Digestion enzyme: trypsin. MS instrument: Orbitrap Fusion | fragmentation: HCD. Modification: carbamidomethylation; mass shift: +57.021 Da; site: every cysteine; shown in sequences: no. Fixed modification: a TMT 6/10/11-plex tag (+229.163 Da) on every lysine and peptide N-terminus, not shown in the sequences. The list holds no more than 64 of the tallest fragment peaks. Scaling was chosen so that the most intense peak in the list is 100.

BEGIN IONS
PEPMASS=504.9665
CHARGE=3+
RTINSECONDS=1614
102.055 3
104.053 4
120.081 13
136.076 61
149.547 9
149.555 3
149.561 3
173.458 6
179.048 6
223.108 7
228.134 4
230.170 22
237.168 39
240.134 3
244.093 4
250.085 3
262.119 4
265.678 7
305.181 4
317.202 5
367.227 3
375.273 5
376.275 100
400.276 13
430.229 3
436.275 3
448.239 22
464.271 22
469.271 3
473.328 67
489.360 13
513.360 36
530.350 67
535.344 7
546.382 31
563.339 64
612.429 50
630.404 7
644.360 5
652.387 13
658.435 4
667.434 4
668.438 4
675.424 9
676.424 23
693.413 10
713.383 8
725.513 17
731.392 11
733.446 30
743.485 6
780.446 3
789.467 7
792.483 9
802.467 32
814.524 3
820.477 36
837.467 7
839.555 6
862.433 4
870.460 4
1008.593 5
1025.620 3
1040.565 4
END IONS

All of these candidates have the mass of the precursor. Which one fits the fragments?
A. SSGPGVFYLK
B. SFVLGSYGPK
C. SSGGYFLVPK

It's B: SFVLGSYGPK. Matched b and y ions by option: 3 for A, 15 for B and 5 for C.

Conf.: 99%
Fragment annotation: 120.081 (imm(F)), 136.076 (imm(Y)), 230.170 (whole tag), 237.168 (y2++), 265.678 (y3++), 317.202 (b1), 376.275 (y1), 436.275 (a2), 464.271 (b2), 473.328 (y2), 530.350 (y3), 535.344 (a3), 563.339 (b3), 676.424 (b4), 693.413 (y4), 733.446 (b5), 780.446 (y5), 792.483 (a6), 802.467 (b6-H2O), 820.477 (b6), 837.467 (y6), 1040.565 (b8)
Likely also present: AVIVLNEGIK [z=3] - 400.276 (b2), 489.360 (y2), 513.360 (b3), 546.382 (y3), 612.429 (b4), 675.424 (y4), 725.513 (b5), 789.467 (y5), 839.555 (b6), 1025.620 (b8)